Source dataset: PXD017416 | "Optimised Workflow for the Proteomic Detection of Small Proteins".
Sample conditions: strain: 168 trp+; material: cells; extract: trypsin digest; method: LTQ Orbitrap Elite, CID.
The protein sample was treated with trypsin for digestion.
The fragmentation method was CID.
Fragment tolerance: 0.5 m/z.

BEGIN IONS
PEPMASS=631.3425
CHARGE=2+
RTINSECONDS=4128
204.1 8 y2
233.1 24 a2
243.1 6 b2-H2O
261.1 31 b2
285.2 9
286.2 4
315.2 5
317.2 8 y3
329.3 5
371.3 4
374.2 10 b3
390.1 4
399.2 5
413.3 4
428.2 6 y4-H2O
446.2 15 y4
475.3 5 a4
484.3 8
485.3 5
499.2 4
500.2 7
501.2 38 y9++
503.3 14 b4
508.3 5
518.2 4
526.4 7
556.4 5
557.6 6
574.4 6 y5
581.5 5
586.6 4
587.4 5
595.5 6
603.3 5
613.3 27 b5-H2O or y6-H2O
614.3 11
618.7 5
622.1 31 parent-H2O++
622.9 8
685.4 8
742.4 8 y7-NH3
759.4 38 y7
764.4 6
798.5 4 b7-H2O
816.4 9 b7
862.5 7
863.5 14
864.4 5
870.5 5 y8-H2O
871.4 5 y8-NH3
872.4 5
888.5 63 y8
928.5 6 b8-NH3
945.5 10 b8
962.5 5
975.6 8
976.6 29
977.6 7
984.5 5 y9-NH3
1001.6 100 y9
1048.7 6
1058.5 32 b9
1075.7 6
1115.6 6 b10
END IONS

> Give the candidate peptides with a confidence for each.
FIIEQGQEIGK - 0.99

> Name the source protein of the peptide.
Uncharacterized isomerase YfhB (yfhB, O31570), residues 250 to 260.